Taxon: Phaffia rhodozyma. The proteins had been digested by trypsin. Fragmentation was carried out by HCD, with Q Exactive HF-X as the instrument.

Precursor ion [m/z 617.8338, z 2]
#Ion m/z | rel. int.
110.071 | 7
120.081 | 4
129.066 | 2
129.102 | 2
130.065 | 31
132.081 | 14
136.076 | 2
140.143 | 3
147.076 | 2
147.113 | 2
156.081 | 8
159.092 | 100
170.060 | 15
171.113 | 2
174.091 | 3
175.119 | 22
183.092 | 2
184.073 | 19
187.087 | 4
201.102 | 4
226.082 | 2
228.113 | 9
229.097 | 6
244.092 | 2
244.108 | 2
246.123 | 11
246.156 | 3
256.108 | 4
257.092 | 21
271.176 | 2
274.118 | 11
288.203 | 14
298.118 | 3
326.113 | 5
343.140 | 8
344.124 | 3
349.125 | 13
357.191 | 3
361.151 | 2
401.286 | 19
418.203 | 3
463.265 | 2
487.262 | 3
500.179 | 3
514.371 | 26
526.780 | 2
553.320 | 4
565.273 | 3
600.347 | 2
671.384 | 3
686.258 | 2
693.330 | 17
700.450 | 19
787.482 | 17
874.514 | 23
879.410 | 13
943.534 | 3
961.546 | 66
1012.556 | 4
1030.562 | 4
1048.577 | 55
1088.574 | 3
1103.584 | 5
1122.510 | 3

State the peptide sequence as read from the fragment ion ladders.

The precursor has m/z 617.8338 and charge 2+, which gives a neutral mass of 1233.653 Da.

The y series goes from the C-terminus, and its starting value is water plus a proton (19.018):
y1 175.119: +156.101 = R
y2 288.203: +113.084 = L/I
y3 401.286: +113.083 = L/I
y4 514.371: +113.085 = L/I
y5 700.450: +186.079 = W
y6 787.482: +87.032 = S
y7 874.514: +87.032 = S
y8 961.546: +87.032 = S
y9 1048.577: +87.031 = S
Step from the final y ion to the whole peptide (MH+): 186.08 = W

b ladder from the N-terminus, baseline proton = 1.007:
b2 274.118: +273.111 = tentatively C(+57.02) + L/I, or S + W, order unknown
b3 361.151: +87.033 = S

The peptide that matches is WSSSSWLLLR, with a calculated mass of 1233.651 Da. Note that the steps do not separate L from I.

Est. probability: 99%
Explained peaks: 159.092 immonium W, 175.119 y1, 246.123 a2, 256.108 b2-H2O, 271.176 y2-NH3, 274.118 b2, 288.203 y2, 343.140 b3-H2O, 361.151 b3, 401.286 y3, 514.371 y4, 700.450 y5, 787.482 y6, 874.514 y7, 943.534 y8-H2O, 961.546 y8, 1030.562 y9-H2O, 1048.577 y9